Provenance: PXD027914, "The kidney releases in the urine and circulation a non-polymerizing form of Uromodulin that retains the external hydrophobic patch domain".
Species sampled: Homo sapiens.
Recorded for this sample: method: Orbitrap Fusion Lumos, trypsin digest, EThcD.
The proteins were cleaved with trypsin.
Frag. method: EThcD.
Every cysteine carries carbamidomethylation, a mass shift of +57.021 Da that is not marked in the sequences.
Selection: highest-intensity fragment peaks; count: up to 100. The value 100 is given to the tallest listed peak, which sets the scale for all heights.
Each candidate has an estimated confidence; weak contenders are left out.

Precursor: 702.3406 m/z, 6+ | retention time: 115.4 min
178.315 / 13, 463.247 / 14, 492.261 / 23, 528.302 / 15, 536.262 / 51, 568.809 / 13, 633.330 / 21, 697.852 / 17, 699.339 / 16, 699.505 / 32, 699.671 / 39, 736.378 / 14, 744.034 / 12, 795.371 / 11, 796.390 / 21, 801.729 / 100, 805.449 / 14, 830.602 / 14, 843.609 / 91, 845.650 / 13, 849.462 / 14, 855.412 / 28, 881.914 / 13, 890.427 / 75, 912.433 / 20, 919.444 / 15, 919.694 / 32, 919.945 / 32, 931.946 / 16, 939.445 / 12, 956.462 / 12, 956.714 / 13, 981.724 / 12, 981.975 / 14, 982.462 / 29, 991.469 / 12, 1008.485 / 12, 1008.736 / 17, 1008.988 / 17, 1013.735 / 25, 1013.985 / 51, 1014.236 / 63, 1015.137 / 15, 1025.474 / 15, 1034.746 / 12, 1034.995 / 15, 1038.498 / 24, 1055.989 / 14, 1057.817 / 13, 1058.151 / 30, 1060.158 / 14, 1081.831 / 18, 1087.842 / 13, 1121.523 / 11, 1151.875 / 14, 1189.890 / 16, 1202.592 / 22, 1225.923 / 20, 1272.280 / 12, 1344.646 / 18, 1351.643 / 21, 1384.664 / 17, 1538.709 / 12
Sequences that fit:
#1 YFAHSILTVSEEEWNTGETYTCVVAHEALPNRVTER | 90%
Modified residues: only the fixed ones
Formula: C185H278N50O61S
Precursor error: +2.1 ppm
Share of listed intensity explained: 37%
Cleavages seen: 11 of 35
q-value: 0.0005
Protein match: Immunoglobulin heavy constant mu (IGHM, P01871)
Observed mass: 4208.000 Da
Stretches of unproven order: Y1-H4, S5-I6, T8-S10, E13-W14, T16-G17, T19-E27, A28-R36
Labelled peaks: 528.302 is y(9)++, 801.729 is y(21)+++, 796.390 is z(21)+++, 939.445 is z(24)+++, 982.462 is z(25)+++, 1025.474 is z(26)+++, 536.262 is c(4), 736.378 is c(6), 849.462 is c(7), 568.809 is c(10)++, 633.330 is c(11)++, 697.852 is c(12)++, 855.412 is c(14)++, 912.433 is c(15)++, 991.469 is c(17)++, 1055.989 is c(18)++, 1057.817 is c(27)+++, 699.339 is prec-H2O^6, 699.505 is prec-NH3^6, 699.671 is prec-NH3^6 isotope, 1058.151 is c(27)+++ isotope